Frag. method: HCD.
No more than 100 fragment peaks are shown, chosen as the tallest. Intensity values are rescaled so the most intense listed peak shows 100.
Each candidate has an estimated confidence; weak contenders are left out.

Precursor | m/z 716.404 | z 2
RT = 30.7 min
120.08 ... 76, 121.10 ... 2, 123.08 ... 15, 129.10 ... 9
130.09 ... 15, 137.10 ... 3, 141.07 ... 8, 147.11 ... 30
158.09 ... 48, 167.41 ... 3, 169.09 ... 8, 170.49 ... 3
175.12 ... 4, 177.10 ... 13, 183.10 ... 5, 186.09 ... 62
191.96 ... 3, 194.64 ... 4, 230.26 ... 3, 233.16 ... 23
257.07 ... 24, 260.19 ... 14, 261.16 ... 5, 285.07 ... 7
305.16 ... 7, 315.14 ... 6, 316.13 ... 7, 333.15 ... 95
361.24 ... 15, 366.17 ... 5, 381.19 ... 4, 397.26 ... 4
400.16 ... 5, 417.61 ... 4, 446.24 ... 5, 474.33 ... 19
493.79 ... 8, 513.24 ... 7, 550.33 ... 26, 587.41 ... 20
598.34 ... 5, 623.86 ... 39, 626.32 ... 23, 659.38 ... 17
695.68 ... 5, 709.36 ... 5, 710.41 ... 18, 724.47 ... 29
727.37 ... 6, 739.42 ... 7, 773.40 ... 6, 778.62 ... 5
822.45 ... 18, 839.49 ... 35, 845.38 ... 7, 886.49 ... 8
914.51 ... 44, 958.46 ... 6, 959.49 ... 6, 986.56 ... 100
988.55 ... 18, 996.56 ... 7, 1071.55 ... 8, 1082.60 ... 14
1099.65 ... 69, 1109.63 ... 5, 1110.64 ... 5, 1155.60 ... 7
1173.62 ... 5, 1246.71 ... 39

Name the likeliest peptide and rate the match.
#1 NAFLFDHLLTLK, 0.99

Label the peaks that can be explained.
- 120.08: Imm-F
- 129.10: y1-18
- 130.09: y1-17
- 147.11: y1
- 158.09: a2
- 186.09: b2
- 233.16: int. FL-28
- 260.19: y2
- 261.16: int. FL
- 305.16: a3
- 315.14: b3-18
- 316.13: b3-17
- 333.15: b3
- 361.24: y3
- 366.17: int. DHL
- 400.16: int. FDH
- 446.24: b4
- 474.33: y4
- 493.79: y8^2
- 513.24: int. LFDH
- 550.33: y9^2
- 587.41: y5
- 623.86: y10^2
- 659.38: y11^2
- 724.47: y6
- 839.49: y7
- 845.38: b7
- 986.56: y8
- 1071.55: b9
- 1099.65: y9
- 1246.71: y10

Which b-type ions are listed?
b2, b3, b4, b7 and b9.

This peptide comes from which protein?
Eukaryotic translation initiation factor 3 subunit M (EIF3M, Q7L2H7), residues 216 to 227.